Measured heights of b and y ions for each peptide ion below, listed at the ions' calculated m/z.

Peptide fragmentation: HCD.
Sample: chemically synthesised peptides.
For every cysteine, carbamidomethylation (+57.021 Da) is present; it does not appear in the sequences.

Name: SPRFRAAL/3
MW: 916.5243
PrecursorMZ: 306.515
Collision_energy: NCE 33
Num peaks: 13
132.102 210 y(1)
185.092 9 b(2)
203.139 48 y(2)
322.685 999 b(5)^2
341.193 35 b(3)
358.204 233 b(6)^2
367.227 51 y(6)^2
393.722 26 b(7)^2
415.753 385 y(7)^2
430.277 34 y(4)
488.262 20 b(4)
577.346 131 y(5)
715.400 51 b(6)

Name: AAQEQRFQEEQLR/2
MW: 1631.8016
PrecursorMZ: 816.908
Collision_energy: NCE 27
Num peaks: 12
175.119 458 y(1)
416.262 374 y(3)
545.304 437 y(4)
617.320 999 y(9)^2
673.310 106 b(11)^2
684.342 114 b(6)
781.390 153 y(12)^2
949.474 194 y(7)
1088.512 505 b(9)
1217.555 368 b(10)
1345.613 186 b(11)
1458.697 306 b(12)

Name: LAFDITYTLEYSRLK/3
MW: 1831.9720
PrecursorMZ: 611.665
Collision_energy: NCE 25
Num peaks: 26
147.113 8 y(1)
185.128 248 b(2)
260.197 5 y(2)
332.197 14 b(3)
333.700 4 y(5)^2
398.222 2 y(6)^2
416.298 4 y(3)
447.224 20 b(4)
454.764 4 y(7)^2
503.330 9 y(4)
505.287 6 y(8)^2
560.308 6 b(5)
586.819 21 y(9)^2
637.343 88 y(10)^2
661.356 2 b(6)
666.393 22 y(5)
693.885 111 y(11)^2
751.398 211 y(12)^2
795.436 25 y(6)
824.933 999 y(13)^2
860.451 330 y(14)^2
908.520 16 y(7)
925.467 2 b(8)
1009.568 18 y(8)
1172.631 11 y(9)
1273.679 8 y(10)

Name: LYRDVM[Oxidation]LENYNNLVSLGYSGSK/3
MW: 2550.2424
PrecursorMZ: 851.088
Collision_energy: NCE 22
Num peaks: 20
291.166 72 y(3)
378.198 105 y(4)
575.782 78 b(9)^2
598.283 407 y(6)
657.313 230 b(10)^2
711.367 204 y(7)
714.335 172 b(11)^2
771.356 387 b(12)^2
794.387 143 b(6)
798.399 999 y(8)
827.898 747 b(13)^2
877.433 143 b(14)^2
897.468 871 y(9)
907.471 155 b(7)
920.949 85 b(15)^2
1010.552 153 y(10)
1036.513 75 b(8)
1124.595 141 y(11)
1150.556 103 b(9)
1238.638 102 y(12)

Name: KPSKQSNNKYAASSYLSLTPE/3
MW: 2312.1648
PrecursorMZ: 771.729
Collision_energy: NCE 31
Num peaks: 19
148.060 36 y(1)
226.155 25 b(2)
245.113 999 y(2)
313.187 19 b(3)
346.161 96 y(3)
588.312 13 b(10)^2
623.831 12 b(11)^2
659.349 13 b(12)^2
659.361 13 y(6)
702.865 10 b(13)^2
746.381 24 b(14)^2
772.386 226 y(14)^2
827.913 56 b(15)^2
884.455 56 b(16)^2
884.458 56 b(8)
927.971 62 b(17)^2
984.513 36 b(18)^2
1012.553 27 b(9)
1035.037 112 b(19)^2

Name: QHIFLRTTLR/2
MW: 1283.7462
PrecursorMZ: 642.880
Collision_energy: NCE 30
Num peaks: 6
175.119 999 y(1)
266.125 271 b(2)
379.209 69 b(3)
510.322 99 y(8)^2
906.552 65 y(7)
1110.642 336 b(9)

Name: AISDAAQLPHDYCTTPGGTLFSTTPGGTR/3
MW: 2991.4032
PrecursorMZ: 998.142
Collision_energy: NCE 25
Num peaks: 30
175.119 48 y(1)
185.128 131 b(2)
272.160 47 b(3)
387.187 44 b(4)
458.225 100 b(5)
487.262 407 y(5)
588.310 114 y(6)
657.320 191 b(7)
674.846 999 y(14)^2
689.358 127 y(7)
721.822 54 b(13)^2
725.370 124 y(15)^2
770.404 136 b(8)
776.390 447 y(8)
822.870 46 b(15)^2
923.458 564 y(9)
937.441 123 y(18)^2
978.941 44 b(19)^2
1036.542 170 y(10)
1112.010 148 y(21)^2
1168.552 106 y(22)^2
1194.611 73 y(12)
1232.582 114 y(23)^2
1251.633 70 y(13)
1268.100 48 y(24)^2
1282.606 65 b(12)
1348.686 593 y(14)
1404.648 78 y(27)^2
1442.637 59 b(13)
1644.732 207 b(15)

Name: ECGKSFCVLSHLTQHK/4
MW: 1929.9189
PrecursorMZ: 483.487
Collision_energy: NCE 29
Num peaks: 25
147.113 380 y(1)
255.145 34 y(6)^3
284.172 104 y(2)
290.081 65 b(2)
313.685 40 y(5)^2
321.851 38 y(8)^3
382.214 248 y(6)^2
408.217 120 y(10)^3
412.230 39 y(3)
425.730 410 y(7)^2
457.240 81 y(11)^3
482.272 999 y(8)^2
486.250 41 y(12)^3
513.278 294 y(4)
528.949 78 y(13)^3
531.806 953 y(9)^2
547.956 955 y(14)^3
601.299 300 y(15)^3
611.822 754 y(10)^2
626.362 289 y(5)
685.356 145 y(11)^2
728.872 563 y(12)^2
763.421 120 y(6)
850.453 244 y(7)
963.537 87 y(8)

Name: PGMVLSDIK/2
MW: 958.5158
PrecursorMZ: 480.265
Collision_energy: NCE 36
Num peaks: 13
147.113 694 y(1)
155.081 988 b(2)
260.197 999 y(2)
286.122 748 b(3)
375.224 178 y(3)
385.190 373 b(4)
462.256 420 y(4)
498.274 86 b(5)
575.340 442 y(5)
674.408 292 y(6)
700.333 146 b(7)
805.449 158 y(7)
862.470 589 y(8)